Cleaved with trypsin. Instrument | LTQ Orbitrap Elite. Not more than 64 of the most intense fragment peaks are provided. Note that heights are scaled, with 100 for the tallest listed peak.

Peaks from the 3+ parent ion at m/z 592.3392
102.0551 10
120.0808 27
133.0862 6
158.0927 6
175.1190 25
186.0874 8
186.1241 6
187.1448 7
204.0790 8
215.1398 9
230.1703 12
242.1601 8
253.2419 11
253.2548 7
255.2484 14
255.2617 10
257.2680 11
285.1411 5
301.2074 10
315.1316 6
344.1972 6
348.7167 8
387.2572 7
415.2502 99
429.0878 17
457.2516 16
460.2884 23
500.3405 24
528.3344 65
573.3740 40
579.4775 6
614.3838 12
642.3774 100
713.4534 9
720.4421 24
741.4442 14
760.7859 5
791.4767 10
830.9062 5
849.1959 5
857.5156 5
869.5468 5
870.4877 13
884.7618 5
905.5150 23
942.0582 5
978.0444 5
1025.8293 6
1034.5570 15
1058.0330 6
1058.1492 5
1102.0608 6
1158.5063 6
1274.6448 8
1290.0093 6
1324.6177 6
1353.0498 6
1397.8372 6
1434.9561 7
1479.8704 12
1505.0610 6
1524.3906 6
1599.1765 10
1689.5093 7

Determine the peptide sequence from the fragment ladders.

For precursor m/z 592.3392 and charge 3+: neutral mass 1773.996 Da.

The y series goes from the C-terminus, and its starting value is water plus a proton (19.018):
y1 175.1190: +156.1012 = R
y(n) 460.2884: +285.1694 = residues left unassigned
y(n) 573.3740: +113.0856 = L/I
y(n) 720.4421: +147.0681 = F
y(n) 791.4767: +71.0346 = A
y(n) 905.5150: +114.0383 = N
y(n) 1034.5570: +129.0420 = E
Subtracting the last y ion from MH+: 740.45 = residues left unassigned

b series read N-terminus first; origin at a proton (1.007):
b1 301.2074: +300.2001 = A with the terminal +229.16
b2 415.2502: +114.0428 = N
b3 528.3344: +113.0842 = L/I
b4 642.3774: +114.0430 = N
b5 741.4442: +99.0668 = V
b6 870.4877: +129.0435 = E

From these steps alone: [TMT6plex]-ANLNVENAFL<285.1694>R. L = Leu or Ile.

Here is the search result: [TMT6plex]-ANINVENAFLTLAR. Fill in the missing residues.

The gap of 285.1694 is TLA, calculated 285.169.
Its calculated mass is 1773.994 Da, and the precursor gives 1773.996.

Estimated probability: 0.99
Annotated peaks:
ion	m/z
b4	642.3774
b2	415.2502
b3	528.3344
y5	573.3740
immonium F	120.0808
y1	175.1190
a3	500.3405
y6	720.4421
y8	905.5150
y4	460.2884
y9	1034.5570
b5	741.4442
b6	870.4877
a4	614.3838
tag ion	230.1703
immonium E	102.0551
y7	791.4767
b1	301.2074
int. LT	215.1398
a5	713.4534
int. NA	186.0874
a2	387.2572
int. LT-CO	187.1448
int. ENA	315.1316
y1-NH3	158.0927